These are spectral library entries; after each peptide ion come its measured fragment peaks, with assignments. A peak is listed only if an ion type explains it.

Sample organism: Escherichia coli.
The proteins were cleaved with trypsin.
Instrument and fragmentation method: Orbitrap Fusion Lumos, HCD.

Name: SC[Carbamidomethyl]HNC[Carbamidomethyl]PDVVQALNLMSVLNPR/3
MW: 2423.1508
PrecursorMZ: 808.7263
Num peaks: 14
175.119 36 y1
272.173 51 y2
386.216 43 y3
499.301 39 y4
634.764 33 b11^2
685.402 77 y6
802.723 30 prec-18^3
804.870 52 b14^2
816.442 100 y7
929.525 32 y8
970.354 24 b8
1043.569 64 y9
1069.423 27 b9
1156.653 25 y10
Confidence: near certain